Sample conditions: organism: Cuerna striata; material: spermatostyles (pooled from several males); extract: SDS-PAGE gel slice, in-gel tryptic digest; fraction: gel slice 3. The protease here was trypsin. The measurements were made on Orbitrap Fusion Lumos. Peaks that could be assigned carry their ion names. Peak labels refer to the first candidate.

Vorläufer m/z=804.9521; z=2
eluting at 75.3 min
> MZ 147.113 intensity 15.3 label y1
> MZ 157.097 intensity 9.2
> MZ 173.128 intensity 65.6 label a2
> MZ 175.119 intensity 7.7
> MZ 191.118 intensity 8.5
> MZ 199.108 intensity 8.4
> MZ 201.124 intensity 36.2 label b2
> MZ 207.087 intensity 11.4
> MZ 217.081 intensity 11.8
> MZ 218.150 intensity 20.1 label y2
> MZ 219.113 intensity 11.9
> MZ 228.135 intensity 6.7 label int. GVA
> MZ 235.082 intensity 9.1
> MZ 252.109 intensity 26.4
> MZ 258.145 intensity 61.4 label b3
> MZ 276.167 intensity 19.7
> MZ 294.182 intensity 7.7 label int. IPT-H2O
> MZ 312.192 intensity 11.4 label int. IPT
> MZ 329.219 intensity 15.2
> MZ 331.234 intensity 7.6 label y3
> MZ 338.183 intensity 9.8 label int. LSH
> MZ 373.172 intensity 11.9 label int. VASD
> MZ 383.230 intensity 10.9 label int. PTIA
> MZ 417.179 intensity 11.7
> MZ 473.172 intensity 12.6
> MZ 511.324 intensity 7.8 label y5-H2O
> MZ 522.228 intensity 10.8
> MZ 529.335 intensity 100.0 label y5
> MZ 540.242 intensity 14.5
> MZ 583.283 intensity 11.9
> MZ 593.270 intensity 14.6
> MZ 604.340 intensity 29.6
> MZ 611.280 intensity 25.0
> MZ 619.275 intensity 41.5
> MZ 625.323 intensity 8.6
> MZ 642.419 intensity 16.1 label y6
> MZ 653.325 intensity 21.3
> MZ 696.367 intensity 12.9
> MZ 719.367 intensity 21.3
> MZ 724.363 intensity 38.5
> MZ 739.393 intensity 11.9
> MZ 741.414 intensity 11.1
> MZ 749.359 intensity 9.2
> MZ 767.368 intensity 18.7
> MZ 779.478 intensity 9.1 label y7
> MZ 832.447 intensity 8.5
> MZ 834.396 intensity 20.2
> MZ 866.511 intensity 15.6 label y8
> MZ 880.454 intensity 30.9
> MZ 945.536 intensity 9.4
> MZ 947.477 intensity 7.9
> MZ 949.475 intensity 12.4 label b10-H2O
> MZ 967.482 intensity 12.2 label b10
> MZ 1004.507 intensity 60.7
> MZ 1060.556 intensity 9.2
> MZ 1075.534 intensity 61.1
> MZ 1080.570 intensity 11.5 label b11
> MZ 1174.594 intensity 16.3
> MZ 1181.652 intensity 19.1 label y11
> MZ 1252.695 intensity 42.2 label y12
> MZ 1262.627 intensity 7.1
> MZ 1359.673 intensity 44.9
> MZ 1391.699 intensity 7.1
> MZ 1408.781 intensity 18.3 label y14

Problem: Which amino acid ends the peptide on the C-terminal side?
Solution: It is lysine (K).

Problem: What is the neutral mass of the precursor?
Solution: Evaluating 2 × (m/z − 1.00728) gives 1607.890 Da.

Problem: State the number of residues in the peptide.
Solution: The peptide is 16 residues long.

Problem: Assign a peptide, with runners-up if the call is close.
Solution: SIGVASDLSHIPTIAK
Estimated probability: 99%

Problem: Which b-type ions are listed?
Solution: b2, b3, b10 and b11.

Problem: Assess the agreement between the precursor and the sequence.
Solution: The calculated m/z comes out at 804.9514, for an error of +0.9 ppm.

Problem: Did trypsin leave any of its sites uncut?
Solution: It has none.

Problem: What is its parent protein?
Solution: Malate dehydrogenase (g.33269, A0A1B6GIT9, Cuerna arida), residues 74 to 89 (other genes whose proteins hold it: 1).